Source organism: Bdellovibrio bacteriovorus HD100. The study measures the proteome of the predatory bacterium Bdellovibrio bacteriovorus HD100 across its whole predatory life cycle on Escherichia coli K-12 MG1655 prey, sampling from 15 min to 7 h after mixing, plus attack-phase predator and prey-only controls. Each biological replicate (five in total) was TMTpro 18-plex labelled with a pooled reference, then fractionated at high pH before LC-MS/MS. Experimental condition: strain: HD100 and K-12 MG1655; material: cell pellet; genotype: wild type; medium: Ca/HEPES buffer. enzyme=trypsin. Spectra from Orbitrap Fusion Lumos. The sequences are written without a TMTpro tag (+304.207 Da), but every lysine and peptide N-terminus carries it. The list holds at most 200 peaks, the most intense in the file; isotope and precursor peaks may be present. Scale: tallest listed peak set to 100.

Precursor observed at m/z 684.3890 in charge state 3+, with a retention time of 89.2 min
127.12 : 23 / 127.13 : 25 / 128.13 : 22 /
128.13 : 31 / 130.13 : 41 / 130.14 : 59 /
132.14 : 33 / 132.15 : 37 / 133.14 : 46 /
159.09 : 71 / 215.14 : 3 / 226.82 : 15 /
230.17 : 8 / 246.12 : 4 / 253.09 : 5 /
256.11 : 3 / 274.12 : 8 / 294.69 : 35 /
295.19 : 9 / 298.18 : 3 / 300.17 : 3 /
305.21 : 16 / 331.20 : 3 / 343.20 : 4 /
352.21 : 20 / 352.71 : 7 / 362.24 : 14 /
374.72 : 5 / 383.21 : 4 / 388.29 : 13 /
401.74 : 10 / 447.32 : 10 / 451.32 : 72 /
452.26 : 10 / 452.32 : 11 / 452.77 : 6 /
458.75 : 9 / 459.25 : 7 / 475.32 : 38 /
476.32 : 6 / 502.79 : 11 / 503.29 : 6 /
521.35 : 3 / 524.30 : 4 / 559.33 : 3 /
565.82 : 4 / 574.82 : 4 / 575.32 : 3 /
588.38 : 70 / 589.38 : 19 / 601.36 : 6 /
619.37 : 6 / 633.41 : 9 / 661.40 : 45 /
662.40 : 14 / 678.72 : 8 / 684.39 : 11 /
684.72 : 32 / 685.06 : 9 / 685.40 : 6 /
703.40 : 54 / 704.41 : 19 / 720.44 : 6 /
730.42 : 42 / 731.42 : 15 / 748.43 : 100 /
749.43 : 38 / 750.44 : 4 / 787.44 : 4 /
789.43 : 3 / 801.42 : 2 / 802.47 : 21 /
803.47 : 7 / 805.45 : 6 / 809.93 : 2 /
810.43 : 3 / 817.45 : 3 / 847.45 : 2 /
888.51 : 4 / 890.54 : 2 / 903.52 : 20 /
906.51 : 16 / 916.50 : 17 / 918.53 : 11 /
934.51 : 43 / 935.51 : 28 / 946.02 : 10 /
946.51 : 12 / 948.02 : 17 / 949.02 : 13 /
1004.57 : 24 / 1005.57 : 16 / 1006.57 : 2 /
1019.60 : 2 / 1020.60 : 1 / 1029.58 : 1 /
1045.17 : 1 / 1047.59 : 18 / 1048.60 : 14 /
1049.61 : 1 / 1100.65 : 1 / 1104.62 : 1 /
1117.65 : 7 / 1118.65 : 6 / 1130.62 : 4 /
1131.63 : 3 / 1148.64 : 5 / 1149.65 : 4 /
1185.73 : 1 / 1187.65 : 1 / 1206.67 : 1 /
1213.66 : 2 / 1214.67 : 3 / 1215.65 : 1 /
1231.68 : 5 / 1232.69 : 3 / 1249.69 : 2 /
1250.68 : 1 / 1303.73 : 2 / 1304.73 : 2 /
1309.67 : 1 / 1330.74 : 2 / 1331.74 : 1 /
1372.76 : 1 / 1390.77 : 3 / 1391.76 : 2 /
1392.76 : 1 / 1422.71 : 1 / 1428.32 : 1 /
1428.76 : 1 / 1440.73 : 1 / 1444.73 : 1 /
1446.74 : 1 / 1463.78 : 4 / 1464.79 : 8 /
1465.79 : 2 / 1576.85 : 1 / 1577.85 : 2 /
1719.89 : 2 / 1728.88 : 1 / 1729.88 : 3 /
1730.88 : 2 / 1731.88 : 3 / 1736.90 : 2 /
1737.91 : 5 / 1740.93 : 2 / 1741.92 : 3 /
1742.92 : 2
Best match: GIWSWLTTVDHK
Confidence: moderate, 65%
Next best: GLWSWLTTVDHK - very low, 35%
The sequence fits with Ile and with Leu.
Peak labels (first sequence):
127.12 → reporter ion
127.13 → reporter ion
128.13 → reporter ion
128.13 → reporter ion
130.13 → reporter ion
130.14 → reporter ion
132.14 → reporter ion
132.15 → reporter ion
133.14 → reporter ion
159.09 → Imm-W
215.14 → int. LT
246.12 → int. WS-CO
253.09 → int. DH
256.11 → int. WS-H2O
274.12 → int. WS
294.69 → y2^2
295.19 → y2^2 isotope
300.17 → int. IW
305.21 → tag ion
343.20 → y3-H2O^2
352.21 → y3^2
352.71 → y3^2 isotope
362.24 → b1
401.74 → y4^2
447.32 → a2
451.32 → y1
452.26 → y5^2
452.32 → y1 isotope
452.77 → y5^2 isotope
475.32 → b2
476.32 → b2 isotope
502.79 → y6^2
503.29 → y6^2 isotope
559.33 → y7^2
588.38 → y2
589.38 → y2 isotope
633.41 → a3
661.40 → b3
662.40 → b3 isotope
678.72 → precursor-NH3^3
684.39 → precursor^3
685.40 → y3-H2O
703.40 → y3
704.41 → y3 isotope
720.44 → a4
730.42 → b4-H2O
731.42 → b4-H2O isotope
748.43 → b4
749.43 → b4 isotope
750.44 → b4 2nd isotope
802.47 → y4
803.47 → y4 isotope
903.52 → y5
906.51 → a5
916.50 → b5-H2O
934.51 → b5
935.51 → b5 isotope
1004.57 → y6
1005.57 → y6 isotope
1006.57 → y6 2nd isotope
1019.60 → a6
1020.60 → a6 isotope
1029.58 → b6-H2O
1047.59 → b6
1048.60 → b6 isotope
1049.61 → b6 2nd isotope
1117.65 → y7
1118.65 → y7 isotope
1130.62 → b7-H2O
1131.63 → b7-H2O isotope
1148.64 → b7
1149.65 → b7 isotope
1231.68 → b8-H2O
1232.69 → b8-H2O isotope
1249.69 → b8
1250.68 → b8 isotope
1303.73 → y8
1304.73 → y8 isotope
1330.74 → b9-H2O
1331.74 → b9-H2O isotope
1372.76 → y9-H2O
1390.77 → y9
1391.76 → y9 isotope
1392.76 → y9 2nd isotope
1463.78 → b10
1576.85 → y10
1577.85 → y10 isotope